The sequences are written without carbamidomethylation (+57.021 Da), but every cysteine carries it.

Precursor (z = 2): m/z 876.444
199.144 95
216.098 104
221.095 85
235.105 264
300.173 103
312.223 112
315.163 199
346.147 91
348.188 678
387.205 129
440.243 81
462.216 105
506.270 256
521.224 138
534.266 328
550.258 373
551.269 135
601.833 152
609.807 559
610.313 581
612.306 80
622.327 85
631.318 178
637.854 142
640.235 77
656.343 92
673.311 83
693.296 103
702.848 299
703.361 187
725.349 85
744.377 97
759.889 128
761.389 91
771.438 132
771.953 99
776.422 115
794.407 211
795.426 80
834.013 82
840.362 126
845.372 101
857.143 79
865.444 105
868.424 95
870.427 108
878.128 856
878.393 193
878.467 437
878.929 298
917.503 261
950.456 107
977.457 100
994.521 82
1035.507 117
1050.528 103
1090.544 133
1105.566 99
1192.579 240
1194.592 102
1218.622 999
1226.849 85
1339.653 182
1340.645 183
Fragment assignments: y6 = 622.33; y8 = 794.41; y9 = 865.44; y12 = 1050.53; y14 = 1218.62; y14++ = 609.81; y15++ = 702.85; b2 = 235.11; b3 = 348.19; b4 = 534.27; b5 = 631.32; a4 = 506.27; internal TGG = 216.10; internal AAAT = 315.16; y14++ isotope = 610.31
Best hit: SFLWPAGGAAATGGLGYR (strong)
Mods: none
Molecular formula: C81H118N22O22
Intensity explained: 41%
Protein: Immunity-related GTPase family Q protein (IRGQ, Q8WZA9)
Location: 578-595
Measured neutral mass: 1750.873 Da
Cleavage: one end was not made by the enzyme
Order not fixed by the main ion series: S1-F2, G7-A9, A11-T12, G13-R18

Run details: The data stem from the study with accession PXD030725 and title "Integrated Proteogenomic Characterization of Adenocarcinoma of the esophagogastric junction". Species sampled: Homo sapiens. Sample conditions: material: esophagogastric junction tissue. The digesting enzyme was trypsin. Acquisition was done on autoflex.